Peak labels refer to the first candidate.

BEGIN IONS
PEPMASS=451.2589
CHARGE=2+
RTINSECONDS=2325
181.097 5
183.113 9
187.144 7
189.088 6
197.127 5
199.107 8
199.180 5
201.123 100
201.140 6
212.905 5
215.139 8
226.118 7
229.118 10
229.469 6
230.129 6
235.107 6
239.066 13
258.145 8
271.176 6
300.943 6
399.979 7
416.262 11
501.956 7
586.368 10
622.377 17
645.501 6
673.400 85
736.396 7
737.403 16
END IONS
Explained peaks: 416.26 = y3 +LQR; 586.37 = y5 +GL; 673.40 = y6 +S; 229.12 = b2 +DI; 201.12 = a2; 258.15 = internal ISG
Best hit: DISGLLQR
Estimated confidence: 90%
Mods: none
Theoretical neutral mass: 900.5029 Da
Precursor mass error: +0.4 ppm
Matched intensity: 57%
Cleavages seen: 3 of 7
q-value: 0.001
Source protein: TPR domain protein (CT1998, Q8KB00)
Position in protein: 407-414
Species: Chlorobaculum tepidum
Precursor neutral mass: 900.503 Da
Residues the ladder does not order: D1-I2, G4-L5, L6-R8

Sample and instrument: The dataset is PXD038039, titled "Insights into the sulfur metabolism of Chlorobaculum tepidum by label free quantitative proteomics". The sample was obtained from Chlorobaculum tepidum TLS. Digested with trypsin. The method of fragmentation was HCD.